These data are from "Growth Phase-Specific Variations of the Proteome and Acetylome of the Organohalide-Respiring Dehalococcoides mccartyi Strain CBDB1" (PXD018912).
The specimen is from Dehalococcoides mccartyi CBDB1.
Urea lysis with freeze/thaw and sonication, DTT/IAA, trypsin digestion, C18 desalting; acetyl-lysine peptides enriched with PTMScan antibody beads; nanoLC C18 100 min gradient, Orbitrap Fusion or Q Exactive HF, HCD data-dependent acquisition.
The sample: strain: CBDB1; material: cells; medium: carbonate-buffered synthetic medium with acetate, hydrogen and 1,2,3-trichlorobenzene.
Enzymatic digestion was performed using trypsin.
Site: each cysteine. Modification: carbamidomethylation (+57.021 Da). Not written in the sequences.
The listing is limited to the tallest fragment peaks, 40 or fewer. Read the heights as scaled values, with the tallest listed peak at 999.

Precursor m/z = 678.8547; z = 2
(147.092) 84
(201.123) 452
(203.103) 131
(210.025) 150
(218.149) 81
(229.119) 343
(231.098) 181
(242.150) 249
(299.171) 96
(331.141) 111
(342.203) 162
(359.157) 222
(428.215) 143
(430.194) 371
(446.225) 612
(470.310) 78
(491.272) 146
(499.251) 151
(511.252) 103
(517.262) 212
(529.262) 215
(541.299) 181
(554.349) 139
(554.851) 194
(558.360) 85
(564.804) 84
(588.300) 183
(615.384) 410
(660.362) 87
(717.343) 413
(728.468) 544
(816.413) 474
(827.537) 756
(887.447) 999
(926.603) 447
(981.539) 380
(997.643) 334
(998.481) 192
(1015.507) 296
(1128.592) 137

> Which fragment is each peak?
887.45 [y9], 446.23 [y4], 816.41 [y8], 201.12 [a2], 717.34 [y7], 229.12 [b2], 1015.51 [y10], 242.15 [int(LQ)], 517.26 [y5], 998.48 [y10-NH3], 588.30 [y6], 541.30 [b5], 342.20 [b3], 499.25 [y5-H2O], 428.22 [y4-H2O], 1128.59 [y11], 299.17 [int(QAV)], 564.80 [y11^2]

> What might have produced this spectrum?
DILQAVEAAPSDK
Conf.: high, 99%
Likely interfering peptide: TEQAVVIGNLIAK [z=2] - 218.15 [y2], 231.10 [b2], 359.16 [b3], 430.19 [b4], 529.26 [b5], 558.36 [y5], 615.38 [y6], 728.47 [y7], 827.54 [y8], 926.60 [y9], 997.64 [y10]